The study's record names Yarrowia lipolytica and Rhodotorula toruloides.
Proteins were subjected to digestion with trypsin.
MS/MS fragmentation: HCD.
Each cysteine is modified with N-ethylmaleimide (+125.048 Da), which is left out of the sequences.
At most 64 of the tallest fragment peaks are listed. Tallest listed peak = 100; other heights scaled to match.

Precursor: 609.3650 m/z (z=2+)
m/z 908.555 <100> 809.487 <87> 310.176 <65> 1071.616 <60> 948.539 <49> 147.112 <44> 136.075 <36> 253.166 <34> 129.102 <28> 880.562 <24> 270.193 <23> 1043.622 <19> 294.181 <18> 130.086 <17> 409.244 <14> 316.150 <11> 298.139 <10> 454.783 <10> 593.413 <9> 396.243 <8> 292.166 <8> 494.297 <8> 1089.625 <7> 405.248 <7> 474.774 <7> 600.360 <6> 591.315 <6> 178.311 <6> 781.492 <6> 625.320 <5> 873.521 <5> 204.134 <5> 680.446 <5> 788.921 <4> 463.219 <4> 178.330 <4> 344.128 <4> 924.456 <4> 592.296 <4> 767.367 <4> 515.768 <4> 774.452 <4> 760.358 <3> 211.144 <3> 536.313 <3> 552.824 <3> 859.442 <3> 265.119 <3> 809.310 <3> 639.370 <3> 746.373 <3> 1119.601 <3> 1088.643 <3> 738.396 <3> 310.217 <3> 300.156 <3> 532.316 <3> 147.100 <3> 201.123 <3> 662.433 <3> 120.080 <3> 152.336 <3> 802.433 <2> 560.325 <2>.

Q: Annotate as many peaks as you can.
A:
147.112  y1 +K
310.176  y2 +Y
409.244  y3 +V
625.320  y5 +SE
738.396  y6 +L
948.539  y8 +PL
474.774  y8++
552.824  y9++ +R
270.193  b2 +LR
593.413  b5 +PLL
680.446  b6 +S
809.487  b7 +E
405.248  b7++
908.555  b8 +V
454.783  b8++
1071.616  b9 +Y
536.313  b9++
129.102  y1-H2O
130.086  y1-NH3
292.166  y2-H2O
253.166  b2-NH3
662.433  b6-H2O
396.243  b7-H2O++
781.492  a7
880.562  a8
1043.622  a9
600.360  prec-H2O++
201.123  int(LS)
211.144  int(PL)
298.139  int(SEV-H2O)
316.150  int(SEV)
639.370  int(PLLSEV)
136.075  imm Y

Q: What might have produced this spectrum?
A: LRPLLSEVYK
Match confidence: 99%
Other contenders: none

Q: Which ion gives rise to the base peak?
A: The signal at m/z 908.555 corresponds to b8, namely the first 8 residues (LRPLLSEV), charge 1+.

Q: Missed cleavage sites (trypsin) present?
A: Zero.

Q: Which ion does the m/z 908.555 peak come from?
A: That's b8 at m/z 908.555, in other words the first 8 residues (LRPLLSEV), charge 1+.